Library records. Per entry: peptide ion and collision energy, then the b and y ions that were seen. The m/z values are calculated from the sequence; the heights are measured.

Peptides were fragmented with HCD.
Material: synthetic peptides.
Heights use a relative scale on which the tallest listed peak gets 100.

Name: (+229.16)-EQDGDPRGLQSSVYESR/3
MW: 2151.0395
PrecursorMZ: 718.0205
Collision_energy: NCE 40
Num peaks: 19
175.119 19 y1
262.151 38 y2
359.213 16 b1
391.194 2 y3
487.271 8 b2
554.257 3 y4
602.298 24 b3
641.331 3 y11^2
653.325 2 y5
659.320 7 b4
663.336 1 b10^2
689.857 100 y12^2
740.357 5 y6
750.368 1 b12^2
774.347 89 b5
827.389 9 y7
955.448 9 y8
1068.532 4 y9
1125.553 21 y10

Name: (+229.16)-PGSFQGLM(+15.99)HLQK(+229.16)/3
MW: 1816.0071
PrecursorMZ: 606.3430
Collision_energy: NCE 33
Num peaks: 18
376.276 54 y1
377.742 46 y4^2
384.244 3 b2
451.260 16 y5^2
471.276 7 b3
504.334 100 y2
536.313 5 y7^2
600.805 32 b9^2
617.418 67 y3
618.345 4 b4
657.347 13 b10^2
721.377 5 b11^2
746.403 13 b5
754.477 28 y4
803.425 42 b6
901.513 3 y5
916.509 28 b7
1063.544 20 b8

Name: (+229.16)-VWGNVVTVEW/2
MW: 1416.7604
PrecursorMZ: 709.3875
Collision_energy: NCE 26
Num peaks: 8
205.097 49 y1
334.140 20 y2
686.382 63 b4
785.451 100 b5
884.519 52 b6
985.567 82 b7
1084.635 73 b8
1213.678 57 b9

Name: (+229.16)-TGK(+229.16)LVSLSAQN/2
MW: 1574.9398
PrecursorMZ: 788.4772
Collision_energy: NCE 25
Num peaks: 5
261.119 17 y2
579.387 17 b7^2
622.903 33 b8^2
658.421 33 b9^2
722.450 100 b10^2

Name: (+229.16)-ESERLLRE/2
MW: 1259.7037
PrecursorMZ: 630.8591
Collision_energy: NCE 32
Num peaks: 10
304.162 2 y2
359.213 9 b1
451.756 11 y7^2
530.330 3 y4
557.333 100 b7^2
575.287 8 b3
686.431 3 y5
731.389 3 b4
902.505 7 y7
957.557 6 b6

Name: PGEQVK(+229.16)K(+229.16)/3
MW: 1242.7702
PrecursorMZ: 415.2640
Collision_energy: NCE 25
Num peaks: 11
155.081 11 b2
284.124 10 b3
367.270 26 y2^2
376.276 9 y1
412.183 6 b4
416.805 22 y3^2
434.758 6 b6^2
480.834 27 y4^2
511.251 3 b5
545.355 33 y5^2
573.866 100 y6^2

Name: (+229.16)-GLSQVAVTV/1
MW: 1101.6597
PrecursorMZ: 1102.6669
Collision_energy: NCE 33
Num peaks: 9
219.134 2 y2
287.192 6 b1
400.276 15 b2
487.308 16 b3
615.366 58 b4
714.435 57 b5
785.472 100 b6
884.540 60 b7
985.588 17 b8

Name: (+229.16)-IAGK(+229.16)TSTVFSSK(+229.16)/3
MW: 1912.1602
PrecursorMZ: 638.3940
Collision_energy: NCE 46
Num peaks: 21
343.254 100 b1
376.276 96 y1
414.291 46 b2
414.789 12 b4^2
463.308 48 y2
465.313 11 b5^2
471.313 20 b3
508.829 30 b6^2
550.340 74 y3
559.353 42 b7^2
608.887 21 b8^2
682.421 7 b9^2
697.408 71 y4
785.964 17 y11^2
796.477 23 y5
828.571 6 b4
897.524 19 y6
984.556 14 y7
1016.650 9 b6
1085.604 19 y8
1216.767 6 b8

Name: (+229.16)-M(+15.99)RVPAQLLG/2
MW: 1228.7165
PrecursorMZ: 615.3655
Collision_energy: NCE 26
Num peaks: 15
189.123 7 y2
302.207 2 y3
400.736 3 b5^2
430.266 1 y4
464.765 16 b6^2
521.307 49 b7^2
533.307 2 b2
577.849 100 b8^2
598.356 6 y6
632.375 7 b3
697.424 3 y7
800.465 2 b5
853.525 5 y8
928.524 6 b6
1041.608 7 b7

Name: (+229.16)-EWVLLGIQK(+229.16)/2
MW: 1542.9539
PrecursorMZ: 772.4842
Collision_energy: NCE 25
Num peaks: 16
359.213 44 b1
376.276 45 y1
504.334 45 y2
545.292 33 b2
617.418 19 y3
644.361 46 b3
674.440 100 y4
757.445 59 b4
787.524 42 y5
870.529 70 b5
900.608 69 y6
927.550 21 b6
999.676 22 y7
1040.634 33 b7
1168.693 17 b8
1185.756 29 y8

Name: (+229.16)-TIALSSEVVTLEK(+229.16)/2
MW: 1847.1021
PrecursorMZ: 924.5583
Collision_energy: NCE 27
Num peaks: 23
331.218 37 b1
376.276 100 y1
444.302 64 b2
505.318 44 y2
515.339 74 b3
618.402 30 y3
628.423 88 b4
715.455 36 b5
719.450 61 y4
802.487 25 b6
818.518 48 y5
917.587 52 y6
931.530 35 b7
1030.598 38 b8
1046.630 12 y7
1129.667 31 b9
1133.661 41 y8
1220.694 49 y9
1230.714 19 b10
1333.778 16 y10
1404.815 30 y11
1472.841 22 b12
1517.899 13 y12